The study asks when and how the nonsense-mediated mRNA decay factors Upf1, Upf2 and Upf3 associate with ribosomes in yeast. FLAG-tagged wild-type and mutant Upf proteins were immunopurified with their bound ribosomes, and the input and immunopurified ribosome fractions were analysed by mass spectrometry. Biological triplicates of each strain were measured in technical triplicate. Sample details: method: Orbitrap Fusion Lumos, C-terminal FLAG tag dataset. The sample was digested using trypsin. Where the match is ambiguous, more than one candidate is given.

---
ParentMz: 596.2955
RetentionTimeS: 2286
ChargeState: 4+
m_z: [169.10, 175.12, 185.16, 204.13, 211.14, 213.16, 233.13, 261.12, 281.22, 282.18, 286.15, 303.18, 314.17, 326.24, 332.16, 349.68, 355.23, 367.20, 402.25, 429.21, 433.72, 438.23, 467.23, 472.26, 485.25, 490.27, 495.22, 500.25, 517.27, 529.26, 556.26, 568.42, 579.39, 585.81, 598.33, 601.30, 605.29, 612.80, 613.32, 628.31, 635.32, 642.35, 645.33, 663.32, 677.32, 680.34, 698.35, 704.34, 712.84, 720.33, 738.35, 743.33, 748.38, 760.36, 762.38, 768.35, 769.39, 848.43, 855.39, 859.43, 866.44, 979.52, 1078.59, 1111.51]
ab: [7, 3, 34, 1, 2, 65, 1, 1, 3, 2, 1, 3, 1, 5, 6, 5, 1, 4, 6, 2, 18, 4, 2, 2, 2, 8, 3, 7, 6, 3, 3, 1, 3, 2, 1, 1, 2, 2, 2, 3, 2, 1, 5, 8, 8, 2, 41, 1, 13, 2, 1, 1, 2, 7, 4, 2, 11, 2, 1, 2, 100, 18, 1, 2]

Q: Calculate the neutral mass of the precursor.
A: 2381.153 Da, obtained as 4 × (m/z − 1.00728).

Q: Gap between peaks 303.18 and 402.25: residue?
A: The spacing of 99.07 matches valine (V), whose residue mass is 99.07.

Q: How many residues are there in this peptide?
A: The peptide has 20 residues.

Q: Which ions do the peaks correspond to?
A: y(1) = 175.12, y(2) = 303.18, y(3) = 402.25, y(4) = 517.27, y(5) = 645.33, y(6) = 760.36, y(7) = 859.43, y(13)++ = 769.39, b(9) = 1111.51, b(9)++ = 556.26, b(10)++ = 612.80, b(11)++ = 677.32, b(12)++ = 712.84, b(13)++ = 762.38, y(2)-NH3 = 286.15, y(4)-NH3 = 500.25, y(5)-NH3 = 628.31, y(5)-H2O++ = 314.17, y(6)-NH3 = 743.33, b(12)-NH3++ = 704.34

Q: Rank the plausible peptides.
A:
  KDSLWQSEHLEAVVDQDVQR, 0.99

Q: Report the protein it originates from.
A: Fatty acid synthase subunit beta (FAS1, P07149), residues 1031 to 1050.

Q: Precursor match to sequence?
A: theoretical_mz=596.2976; error=-3.5 ppm.